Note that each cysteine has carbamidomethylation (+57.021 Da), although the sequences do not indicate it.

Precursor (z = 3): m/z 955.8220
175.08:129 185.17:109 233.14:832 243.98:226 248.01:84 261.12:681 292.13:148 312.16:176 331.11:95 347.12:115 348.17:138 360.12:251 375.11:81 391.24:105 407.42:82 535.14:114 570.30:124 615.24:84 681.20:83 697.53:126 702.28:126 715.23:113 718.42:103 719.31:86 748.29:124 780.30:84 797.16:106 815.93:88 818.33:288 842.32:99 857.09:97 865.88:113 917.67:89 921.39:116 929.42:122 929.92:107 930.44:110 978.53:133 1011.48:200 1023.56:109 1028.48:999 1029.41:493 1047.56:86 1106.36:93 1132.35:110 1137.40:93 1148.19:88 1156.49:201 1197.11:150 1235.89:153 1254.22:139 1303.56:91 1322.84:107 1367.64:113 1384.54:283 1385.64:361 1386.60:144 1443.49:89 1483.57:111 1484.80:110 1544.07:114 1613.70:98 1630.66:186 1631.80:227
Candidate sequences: {"FLVLENEYQVFVNNKPICQFAHR": "99%"}
Modifications: only the fixed ones | Chemical formula: C132H197N35O35S | Monoisotopic mass: 2864.4432 Da | Matched intensity: 53% | Cleavages seen: 13 of 22 | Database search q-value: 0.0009 | Order not shown by the fragments: F1-L2, E5-Y8, P16-I17, C18-A21
Matched peaks: 1028.48 = y8; 233.14 = a2; 261.12 = b2; 1029.41 = y8 iso1; 818.33 = y6; 1384.54 = y11; 360.12 = b3; 1631.80 = y13 iso1; 1156.49 = y9; 1011.48 = y8-NH3 or y16++; 1630.66 = y13; 312.16 = y2; 1197.11 = y19++; 175.08 = y1; 929.42 = y15++; 865.88 = y14++; 1367.64 = y11-NH3; 1483.57 = y12; 1303.56 = y21++; 815.93 = y13++

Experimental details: Digestion protease: trypsin. Spectra were acquired by HCD fragmentation. MS2 resolution: low (0.5 m/z tolerance).